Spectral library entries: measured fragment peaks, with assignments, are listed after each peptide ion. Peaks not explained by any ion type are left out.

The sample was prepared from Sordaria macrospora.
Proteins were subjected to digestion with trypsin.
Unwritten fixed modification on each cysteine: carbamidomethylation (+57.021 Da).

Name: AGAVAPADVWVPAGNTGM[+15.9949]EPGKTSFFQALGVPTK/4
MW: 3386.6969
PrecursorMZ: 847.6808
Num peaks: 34
271.175 67 a4
283.175 26 internal-PGK
284.124 91 internal-PAD
286.156 24 internal-VW
299.171 75 b4
325.186 27 internal-VPAG
327.203 24 y3-H2O
340.159 26 internal-PAGN
342.213 52 a5
345.213 340 y3
370.208 84 b5
383.191 79 internal-PADV
444.280 23 y4
501.303 79 y5
569.271 116 internal-PADVW
614.385 41 y6
653.327 35 b8
668.339 98 internal-PADVWV
685.424 47 y7
752.393 135 b9
813.481 21 y8
938.472 169 b10
960.556 52 y9
1037.543 86 b11
1092.058 21 y21++
1194.643 42 y11
1295.699 53 y12
1577.864 135 y15
1890.851 22 b20-NH3
2119.079 48 y21-CH4SO
2183.084 117 y21
2334.148 154 y23-NH3
2351.174 999 y23
2636.295 35 y25
Estimated confidence: 99%

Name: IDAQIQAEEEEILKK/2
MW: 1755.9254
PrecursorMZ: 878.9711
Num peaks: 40
129.102 180 y1-H2O
130.086 30 y1-NH3
147.113 91 y1
159.077 34 internal-DA-CO
187.072 68 internal-DA
200.103 281 internal-AQ
201.124 74 a2
214.154 44 internal-QI-CO
229.118 430 b2
242.150 80 internal-QI
242.186 79 internal-LK
259.092 40 internal-EE
275.207 154 y2
300.155 213 b3
313.187 77 internal-AQI
315.130 293 internal-DAQ
388.292 152 y3
400.219 91 a4
410.203 108 b4-H2O
411.187 61 b4-NH3
428.214 791 b4
501.375 100 y4
513.303 109 a5
541.300 169 b5
599.821 43 y10-H2O++
630.419 88 y5
665.366 59 y11++
669.352 37 b6
759.461 107 y6
764.915 173 y13++
822.428 63 y14++
870.464 45 precursor-NH3++
888.504 193 y7
999.528 55 y8-H2O
1017.546 369 y8
1088.582 946 y9
1216.642 999 y10
1329.727 762 y11
1439.762 156 y12-H2O
1457.782 54 y12
Estimated confidence: 99%